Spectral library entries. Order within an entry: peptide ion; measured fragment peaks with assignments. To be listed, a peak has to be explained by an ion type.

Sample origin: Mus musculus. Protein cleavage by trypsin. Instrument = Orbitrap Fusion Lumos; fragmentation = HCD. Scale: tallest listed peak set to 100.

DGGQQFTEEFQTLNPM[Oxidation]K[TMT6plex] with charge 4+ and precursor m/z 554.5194
310.686 (100) "y3^2"
556.365 (99) "y3-CH4SO"
120.081 (85) "F immonium"
620.364 (83) "y3"
376.276 (66) "y1"
459.313 (45) "y2-CH4SO"
278.686 (33) "y3-CH4SO^2"
523.311 (31) "y2"
670.408 (29) "y4-CH4SO"
358.136 (22) "b4"
276.134 (22) "internal QF"
230.170 (21) "whole tag"
734.406 (20) "y4"
486.194 (18) "b5"
213.087 (15) "internal TE-H2O"
173.055 (14) "b2"
231.113 (13) "internal FT-H2O"
359.171 (13) "internal QFT-H2O"
230.077 (12) "b3"
633.262 (11) "b6"
187.144 (11) "internal TL-CO"
186.087 (11) "internal GQ"
212.103 (11) "internal NP"
377.182 (10) "internal QFT"
259.092 (9) "internal EE"
884.539 (9) "y6-CH4SO"
212.066 (8) "b3-H2O"
145.061 (8) "a2"
231.097 (8) "internal TE"
360.140 (8) "internal TEE"
215.139 (8) "internal TL"
340.125 (8) "b4-H2O"
716.298 (7) "b7-H2O"
974.385 (7) "b9-H2O"
243.109 (7) "internal GGQ"
469.168 (6) "b5-NH3"
845.341 (6) "b8-H2O"
948.538 (6) "y6"
249.123 (6) "internal FT"
241.082 (6) "internal EE-H2O"
245.095 (6) "internal PM[Oxidation]"
783.493 (6) "y5-CH4SO"
228.134 (6) "internal LN"
257.124 (6) "internal QQ"
Estimated probability: 0.99

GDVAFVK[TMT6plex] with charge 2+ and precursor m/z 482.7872
475.344 (100) "y2"
376.276 (100) "y1"
622.412 (83) "y3"
693.449 (43) "y4"
272.124 (41) "b3"
230.170 (19) "whole tag"
120.081 (18) "F immonium"
191.118 (15) "internal AF-CO"
173.056 (8) "b2"
219.113 (8) "internal AF"
343.161 (8) "b4"
244.129 (7) "a3"
219.149 (6) "internal FV-CO"
143.118 (4) "internal VA-CO"
171.113 (4) "internal VA"
187.108 (4) "internal DV-CO"
315.166 (3) "a4"
145.061 (3) "a2"
254.113 (2) "b3-H2O"
215.103 (2) "internal DV"
359.249 (2) "y1-NH3"
462.235 (2) "a5"
325.151 (1) "b4-H2O"
247.144 (1) "internal FV"
318.181 (1) "internal VAF"
286.140 (1) "internal DVA"
604.402 (1) "y3-H2O"
490.229 (1) "b5"
Estimated probability: 0.95

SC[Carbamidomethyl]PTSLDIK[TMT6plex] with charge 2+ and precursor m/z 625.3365
489.360 (100) "y2"
604.387 (89) "y3"
804.502 (87) "y5"
376.276 (75) "y1"
1002.602 (67) "y7"
905.550 (46) "y6"
717.471 (40) "y4"
268.129 (25) "internal PTS-H2O"
248.070 (23) "b2"
171.113 (23) "internal PT-CO"
230.170 (20) "whole tag"
199.108 (19) "internal PT"
514.251 (15) "internal PTSLD"
286.140 (11) "internal PTS"
220.075 (10) "a2"
181.097 (9) "internal PT-H2O"
984.592 (7) "y7-H2O"
501.805 (7) "y7^2"
887.539 (6) "y6-H2O"
786.492 (5) "y5-H2O"
417.198 (4) "internal TSLD"
316.150 (4) "internal SLD"
173.128 (4) "internal SL-CO"
171.076 (3) "internal TS-H2O"
201.123 (3) "internal SL"
586.377 (2) "y3-H2O"
359.138 (2) "internal C[Carbamidomethyl]PT"
189.087 (2) "internal TS"
428.160 (2) "b4-H2O"
133.043 (2) "C(cam) immonium"
Estimated probability: 0.99

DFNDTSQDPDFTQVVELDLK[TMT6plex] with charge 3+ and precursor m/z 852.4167
376.276 (100) "y1"
489.360 (94) "y2"
604.386 (90) "y3"
846.513 (70) "y5"
717.470 (60) "y4"
945.580 (51) "y6"
120.081 (45) "F immonium"
235.107 (43) "a2"
230.170 (41) "whole tag"
213.087 (24) "internal DP"
589.261 (20) "internal PDFTQ"
1044.650 (18) "y7"
230.113 (17) "internal TQ"
593.220 (17) "b5"
263.102 (17) "b2"
229.118 (13) "internal VE"
923.337 (13) "b8"
331.125 (11) "internal NDT"
492.173 (11) "b4"
828.502 (11) "y5-H2O"
328.114 (10) "internal DPD"
201.123 (10) "internal VE-CO"
228.134 (9) "internal QV"
360.155 (8) "internal PDF"
688.330 (8) "internal PDFTQV"
461.203 (8) "internal PDFT"
475.182 (8) "internal DPDF"
1172.701 (7) "y8"
200.139 (7) "internal QV-CO"
230.077 (7) "internal ND"
905.326 (7) "b8-H2O"
1282.483 (7) "b11"
377.182 (6) "internal FTQ"
377.146 (6) "b3"
Estimated probability: 0.99

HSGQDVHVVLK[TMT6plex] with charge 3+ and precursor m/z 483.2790
588.428 (100) "y3"
376.276 (81) "y1"
489.360 (77) "y2"
624.274 (69) "b6"
687.496 (48) "y4"
525.206 (47) "b5"
230.170 (34) "whole tag"
237.135 (31) "internal VH"
225.098 (29) "b2"
596.279 (24) "a6"
209.140 (23) "internal VH-CO"
606.263 (23) "b6-H2O"
381.170 (17) "b7^2"
507.195 (15) "b5-H2O"
388.147 (12) "internal SGQD"
336.203 (9) "internal VHV"
197.103 (8) "a2"
761.332 (7) "b7"
171.149 (7) "internal VV-CO"
824.554 (7) "y5"
301.114 (7) "internal GQD"
410.178 (6) "b4"
372.165 (5) "b7-H2O^2"
244.093 (4) "internal QD"
199.144 (4) "internal VV"
352.162 (3) "internal DVH"
273.120 (3) "internal SGQ"
733.337 (3) "a7"
Estimated probability: 0.99

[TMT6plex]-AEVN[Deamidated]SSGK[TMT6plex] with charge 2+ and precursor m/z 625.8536
607.363 (100) "y4"
644.346 (89) "b4"
230.170 (75) "whole tag"
430.251 (46) "b2"
722.390 (44) "y5"
376.276 (32) "y1"
529.319 (21) "b3"
821.458 (20) "y6"
301.208 (19) "b1"
616.849 (15) "prec-H2O^2"
950.502 (15) "y7"
501.325 (13) "a3"
433.298 (12) "y2"
273.212 (11) "a1"
520.330 (10) "y3"
402.256 (8) "a2"
731.380 (8) "b5"
818.413 (7) "b6"
804.425 (7) "y6-NH3"
803.447 (5) "y6-H2O"
705.357 (5) "y5-NH3"
Estimated probability: 0.99